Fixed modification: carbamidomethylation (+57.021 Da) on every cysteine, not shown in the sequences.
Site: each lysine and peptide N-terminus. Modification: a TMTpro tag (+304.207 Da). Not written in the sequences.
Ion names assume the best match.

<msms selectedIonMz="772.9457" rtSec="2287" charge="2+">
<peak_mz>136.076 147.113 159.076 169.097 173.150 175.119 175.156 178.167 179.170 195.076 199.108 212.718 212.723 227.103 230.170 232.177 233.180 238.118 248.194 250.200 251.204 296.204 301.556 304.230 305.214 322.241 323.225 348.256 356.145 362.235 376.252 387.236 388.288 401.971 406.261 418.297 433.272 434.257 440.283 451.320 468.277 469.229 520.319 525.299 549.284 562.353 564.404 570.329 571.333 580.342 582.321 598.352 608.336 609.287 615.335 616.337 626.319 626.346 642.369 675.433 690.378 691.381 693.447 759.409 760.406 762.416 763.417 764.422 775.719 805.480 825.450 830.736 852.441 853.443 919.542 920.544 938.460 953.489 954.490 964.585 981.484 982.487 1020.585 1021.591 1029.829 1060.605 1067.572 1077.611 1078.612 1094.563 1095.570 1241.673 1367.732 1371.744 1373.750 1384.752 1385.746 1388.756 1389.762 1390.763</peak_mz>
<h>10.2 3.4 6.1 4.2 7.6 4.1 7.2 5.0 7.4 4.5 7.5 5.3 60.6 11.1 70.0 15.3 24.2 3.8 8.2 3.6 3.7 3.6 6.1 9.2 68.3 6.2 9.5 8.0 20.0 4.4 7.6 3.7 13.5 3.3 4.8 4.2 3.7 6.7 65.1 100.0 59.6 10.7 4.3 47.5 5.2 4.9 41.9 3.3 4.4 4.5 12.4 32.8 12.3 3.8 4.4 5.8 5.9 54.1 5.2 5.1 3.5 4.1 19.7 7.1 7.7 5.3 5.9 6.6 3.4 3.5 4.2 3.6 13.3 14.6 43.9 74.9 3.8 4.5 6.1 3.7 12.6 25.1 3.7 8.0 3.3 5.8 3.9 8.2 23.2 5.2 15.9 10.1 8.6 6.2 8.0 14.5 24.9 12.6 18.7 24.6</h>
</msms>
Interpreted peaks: 136.076 imm. Y | 305.214 intact tag | 356.145 int. PEE | 440.283 a1 | 451.320 y1 | 468.277 b1 | 469.229 int. PEEL | 525.299 b2 | 564.404 y2 | 598.352 a3 | 608.336 b3-H2O | 626.346 b3 | 675.433 y3-H2O | 693.447 y3 | 852.441 b5 | 853.443 b5 13C | 919.542 y5 | 953.489 a6 | 981.484 b6 | 1020.585 y6 | 1077.611 y7 | 1094.563 b7
Suggested sequence: YGTPEELK
Est. probability: 0.99
Runners-up: -
Mods: only the fixed ones
Monoisotopic mass: 1543.8743 Da
Precursor error: +1.6 ppm
Matched intensity: 46%
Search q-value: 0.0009
Source protein: 1,4-alpha-glucan branching enzyme (Gbe1, A0A0G2JTB2)
Location: 263-270
Organism: Rattus norvegicus
Observed mass: 1543.877 Da
Order not shown by the fragments: P4-E5

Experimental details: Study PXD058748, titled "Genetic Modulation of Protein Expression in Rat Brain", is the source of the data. Taxonomy: Rattus norvegicus. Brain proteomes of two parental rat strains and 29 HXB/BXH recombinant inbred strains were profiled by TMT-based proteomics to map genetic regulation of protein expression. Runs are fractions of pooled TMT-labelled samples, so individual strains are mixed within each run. The sample: material: whole brain. Digestion of the proteins employed trypsin. MS2 spectra: HCD, acquired on Orbitrap Fusion.